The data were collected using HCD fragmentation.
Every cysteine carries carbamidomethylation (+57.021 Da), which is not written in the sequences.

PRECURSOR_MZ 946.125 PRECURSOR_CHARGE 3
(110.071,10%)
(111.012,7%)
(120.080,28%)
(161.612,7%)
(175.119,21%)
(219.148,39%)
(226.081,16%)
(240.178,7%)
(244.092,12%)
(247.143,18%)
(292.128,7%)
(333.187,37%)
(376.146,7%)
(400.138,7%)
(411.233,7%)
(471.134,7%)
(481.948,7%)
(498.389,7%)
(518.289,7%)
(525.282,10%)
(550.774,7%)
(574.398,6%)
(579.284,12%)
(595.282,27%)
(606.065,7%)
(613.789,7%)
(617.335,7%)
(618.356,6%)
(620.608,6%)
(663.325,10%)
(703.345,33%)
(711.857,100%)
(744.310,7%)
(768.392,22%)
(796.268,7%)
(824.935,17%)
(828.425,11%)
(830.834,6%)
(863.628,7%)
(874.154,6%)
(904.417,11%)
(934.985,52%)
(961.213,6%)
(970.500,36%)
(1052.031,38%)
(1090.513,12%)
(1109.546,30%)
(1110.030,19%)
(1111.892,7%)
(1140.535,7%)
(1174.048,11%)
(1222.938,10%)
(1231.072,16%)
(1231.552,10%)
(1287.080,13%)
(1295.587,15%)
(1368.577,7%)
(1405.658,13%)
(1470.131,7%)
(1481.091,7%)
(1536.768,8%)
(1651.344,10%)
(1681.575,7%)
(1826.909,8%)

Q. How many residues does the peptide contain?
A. It contains 25 residues.

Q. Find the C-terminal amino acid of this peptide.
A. It is arginine (R).

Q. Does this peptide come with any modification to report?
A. Negative.

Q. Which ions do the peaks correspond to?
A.
120.08	Imm-F
175.12	y1+
219.15	a2+
226.08	internal EN-H2O
244.09	internal EN
247.14	b2+
292.13	internal YAG
333.19	y3+
579.28	y10++
595.28	y5+
663.33	y12++
703.35	y13-NH3++
711.86	y13++
768.39	y14++
824.94	y15++
934.99	y17++
970.50	y18++
1052.03	y19++
1109.55	y20++
1140.54	y10-NH3+
1231.07	y22++
1287.08	y23-NH3++
1405.66	y13-NH3+

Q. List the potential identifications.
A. FVENEDYAGYIIPPAPPRPDFDASR (very strong)

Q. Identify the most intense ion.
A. The signal at m/z 711.857 is annotated y13++: the last 13 residues (PPAPPRPDFDASR), charge 2+.

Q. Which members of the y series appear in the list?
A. y1, y3, y5, y10, y12, y13, y14, y15, y17, y18, y19, y20 and y22.